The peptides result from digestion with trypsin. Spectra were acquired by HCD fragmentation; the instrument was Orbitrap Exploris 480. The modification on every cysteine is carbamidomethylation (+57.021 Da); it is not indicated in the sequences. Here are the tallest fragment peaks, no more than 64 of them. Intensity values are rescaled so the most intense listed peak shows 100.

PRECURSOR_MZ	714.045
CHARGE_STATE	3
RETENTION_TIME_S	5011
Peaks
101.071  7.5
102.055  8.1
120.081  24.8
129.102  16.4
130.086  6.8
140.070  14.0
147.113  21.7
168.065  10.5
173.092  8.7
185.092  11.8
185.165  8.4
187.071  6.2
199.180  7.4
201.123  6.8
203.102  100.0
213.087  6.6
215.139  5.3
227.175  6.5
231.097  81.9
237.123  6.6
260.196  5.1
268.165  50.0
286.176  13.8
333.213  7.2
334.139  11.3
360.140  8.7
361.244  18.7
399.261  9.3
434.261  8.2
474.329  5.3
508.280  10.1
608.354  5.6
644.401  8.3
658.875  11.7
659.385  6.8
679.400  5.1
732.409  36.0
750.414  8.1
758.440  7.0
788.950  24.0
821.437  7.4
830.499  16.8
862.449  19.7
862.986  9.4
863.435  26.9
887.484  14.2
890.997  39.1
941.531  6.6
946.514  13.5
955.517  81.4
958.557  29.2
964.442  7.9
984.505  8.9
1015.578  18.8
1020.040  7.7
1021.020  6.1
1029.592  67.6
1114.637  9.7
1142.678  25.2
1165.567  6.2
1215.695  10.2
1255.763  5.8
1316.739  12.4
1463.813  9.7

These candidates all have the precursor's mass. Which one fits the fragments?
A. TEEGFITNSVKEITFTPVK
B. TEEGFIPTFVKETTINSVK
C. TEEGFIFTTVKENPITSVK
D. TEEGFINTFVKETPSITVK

TEEGFIFTTVKENPITSVK, option C.

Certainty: almost certain
Fragment assignments: 102.055 (Imm-E) | 120.081 (Imm-F) | 129.102 (y1-H2O) | 130.086 (y1-NH3) | 147.113 (y1) | 187.071 (EG internal) | 201.123 (TV internal) | 203.102 (a2) | 213.087 (b2-H2O) | 215.139 (IT internal) | 231.097 (b2) | 333.213 (y3) | 334.139 (EGF internal) | 360.140 (b3) | 434.261 (y4) | 608.354 (y11^2) | 644.401 (y6) | 658.875 (y12^2) | 732.409 (y13^2) | 758.440 (y7) | 788.950 (y14^2) | 887.484 (y8) | 890.997 (y16^2) | 946.514 (y17-H2O^2) | 955.517 (y17^2) | 1015.578 (y9) | 1020.040 (y18^2) | 1114.637 (y10) | 1215.695 (y11) | 1316.739 (y12) | 1463.813 (y13)
Likely interfering peptide: ATLLAQDQLITLK, charge 2, m/z 714.43; its peaks: 173.092 (b2) | 260.196 (y2) | 286.176 (b3) | 361.244 (y3) | 399.261 (b4) | 474.329 (y4) | 830.499 (y7) | 958.557 (y8) | 1029.592 (y9) | 1142.678 (y10) | 1255.763 (y11)